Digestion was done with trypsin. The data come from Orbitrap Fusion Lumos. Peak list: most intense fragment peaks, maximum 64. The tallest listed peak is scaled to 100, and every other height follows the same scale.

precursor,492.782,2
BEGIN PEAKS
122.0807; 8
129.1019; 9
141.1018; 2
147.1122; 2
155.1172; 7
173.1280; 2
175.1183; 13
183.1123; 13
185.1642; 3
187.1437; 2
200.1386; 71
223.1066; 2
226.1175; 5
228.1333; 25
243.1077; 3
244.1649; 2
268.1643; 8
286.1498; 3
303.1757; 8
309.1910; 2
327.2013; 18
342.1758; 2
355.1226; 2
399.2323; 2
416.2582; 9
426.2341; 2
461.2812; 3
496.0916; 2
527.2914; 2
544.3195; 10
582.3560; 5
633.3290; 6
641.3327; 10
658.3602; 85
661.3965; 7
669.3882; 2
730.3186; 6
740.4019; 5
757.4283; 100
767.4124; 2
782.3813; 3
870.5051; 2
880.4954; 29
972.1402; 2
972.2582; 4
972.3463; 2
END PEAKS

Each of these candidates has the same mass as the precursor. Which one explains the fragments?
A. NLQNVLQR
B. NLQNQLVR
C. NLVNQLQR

The answer is C.

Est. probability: 99%
Interpreted peaks: 175.12 y_1+ +R, 303.18 y_2+ +Q, 416.26 y_3+ +L, 544.32 y_4+ +Q, 658.36 y_5+ +N, 757.43 y_6+ +V, 870.51 y_7+ +L, 228.13 b_2+ +NL, 327.20 b_3+ +V, 286.15 y_2-NH3+, 399.23 y_3-NH3+, 527.29 y_4-NH3+, 641.33 y_5-NH3+, 740.40 y_6-NH3+, 309.19 b_3-H2O+, 200.14 a_2+, 243.11 internal NQ, 342.18 internal VNQ